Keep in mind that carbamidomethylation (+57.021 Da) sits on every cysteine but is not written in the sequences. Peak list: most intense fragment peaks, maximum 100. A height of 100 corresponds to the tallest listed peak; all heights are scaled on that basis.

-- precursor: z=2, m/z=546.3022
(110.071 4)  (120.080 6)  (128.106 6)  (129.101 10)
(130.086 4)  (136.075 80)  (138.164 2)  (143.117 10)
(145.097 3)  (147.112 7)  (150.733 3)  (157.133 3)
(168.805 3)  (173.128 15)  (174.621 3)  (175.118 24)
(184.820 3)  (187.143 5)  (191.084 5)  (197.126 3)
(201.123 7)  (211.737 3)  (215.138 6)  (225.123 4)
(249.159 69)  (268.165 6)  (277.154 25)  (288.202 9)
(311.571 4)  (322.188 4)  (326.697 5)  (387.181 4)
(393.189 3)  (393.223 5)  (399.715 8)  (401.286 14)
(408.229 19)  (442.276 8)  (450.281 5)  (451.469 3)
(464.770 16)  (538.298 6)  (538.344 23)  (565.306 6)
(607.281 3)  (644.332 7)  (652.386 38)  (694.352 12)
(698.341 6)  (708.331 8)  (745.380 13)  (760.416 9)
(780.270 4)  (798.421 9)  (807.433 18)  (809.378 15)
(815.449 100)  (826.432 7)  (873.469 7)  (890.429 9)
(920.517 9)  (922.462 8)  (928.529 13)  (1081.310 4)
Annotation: 110.07 -> Imm-H | 136.08 -> Imm-Y | 175.12 -> y1 | 249.16 -> a2 | 277.15 -> b2 | 288.20 -> y2 | 326.70 -> y5 2+ | 399.72 -> y6-NH3 2+ | 401.29 -> y3 | 408.23 -> y6 2+ | 464.77 -> y7 2+ | 538.34 -> y4 | 652.39 -> y5 | 798.42 -> y6-NH3 | 815.45 -> y6 | 928.53 -> y7
Top candidate: YLYNHLLR [secure, 99%]
Elemental formula: C52H78N14O12
Precursor error: -2.3 ppm
Backbone bonds with an ion: 7 of 7
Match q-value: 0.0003
Observed mass: 1090.590 Da
Residues whose order the peaks leave open: none
Likely co-fragmented peptide: ATILEDFRK, charge 2, m/z 546.81; its peaks: 147.11 -> y1 | 450.28 -> y3 | 565.31 -> y4 | 694.35 -> y5 | 807.43 -> y6 | 920.52 -> y7

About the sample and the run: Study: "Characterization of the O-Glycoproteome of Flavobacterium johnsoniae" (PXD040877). The specimen is from Flavobacterium johnsoniae UW101. Conditions of this sample: strain: UW101; extract: SDS-PAGE gel bands, trypsin digest. Proteins were proteolysed with trypsin. Data were collected on Orbitrap Fusion Lumos.